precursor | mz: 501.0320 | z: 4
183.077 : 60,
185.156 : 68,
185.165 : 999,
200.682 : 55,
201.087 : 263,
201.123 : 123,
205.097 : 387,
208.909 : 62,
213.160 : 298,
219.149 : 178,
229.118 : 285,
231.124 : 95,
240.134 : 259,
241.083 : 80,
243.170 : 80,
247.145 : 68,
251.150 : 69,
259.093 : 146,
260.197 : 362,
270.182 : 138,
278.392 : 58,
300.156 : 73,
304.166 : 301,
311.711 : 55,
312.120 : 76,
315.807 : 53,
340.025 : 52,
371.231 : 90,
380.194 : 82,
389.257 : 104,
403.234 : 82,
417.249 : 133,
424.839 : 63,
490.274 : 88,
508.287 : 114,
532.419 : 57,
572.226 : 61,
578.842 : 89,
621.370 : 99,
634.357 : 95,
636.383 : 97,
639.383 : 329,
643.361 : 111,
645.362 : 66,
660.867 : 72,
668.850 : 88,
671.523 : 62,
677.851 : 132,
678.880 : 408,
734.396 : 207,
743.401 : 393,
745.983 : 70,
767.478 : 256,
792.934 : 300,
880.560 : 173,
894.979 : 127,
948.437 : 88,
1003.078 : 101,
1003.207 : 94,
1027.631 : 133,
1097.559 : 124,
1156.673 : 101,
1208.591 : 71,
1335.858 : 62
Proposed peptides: {"IVGFVEAEEFLKHLEKL": "99%"}
Modifications: none
Chemical formula: C95H149N21O26
Intensity explained: 77%
Bond coverage: 12 of 16
Taxon: Chlorobaculum tepidum
Measured neutral mass: 2000.099 Da
Order not shown by the fragments: I1-V2, H13-E15, K16-L17
Labelled peaks: 183.077 is internal EA-H2O; 185.165 is a2; 201.087 is internal EA; 201.123 is internal VE-CO; 205.097 is internal GF; 213.160 is b2; 219.149 is internal FV-CO; 229.118 is internal VE; 241.083 is internal EE-H2O; 243.170 is y2-NH3; 247.145 is internal FV; 251.150 is internal HL; 259.093 is internal EE; 260.197 is y2; 270.182 is b3; 300.156 is internal VEA; 304.166 is internal VGF; 371.231 is y3-H2O; 380.194 is internal HLE; 389.257 is a4; 403.234 is internal VGFV; 417.249 is b4; 508.287 is internal KHLE; 578.842 is y9^2+; 621.370 is y5-H2O; 634.357 is y10-H2O^2+; 639.383 is y5; 643.361 is y10^2+; 645.362 is b6; 678.880 is y11^2+; 734.396 is y12-H2O^2+; 743.401 is y12^2+; 767.478 is y6; 792.934 is y13^2+; 880.560 is y7; 894.979 is y15^2+; 1027.631 is y8; 1156.673 is y9

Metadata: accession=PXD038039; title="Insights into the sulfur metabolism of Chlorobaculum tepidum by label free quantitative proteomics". Species: Chlorobaculum tepidum TLS. Recorded for this sample: material: whole cell lysate; time: 40 hours post incubation. The peptides result from digestion with trypsin. Fragmentation was carried out by HCD.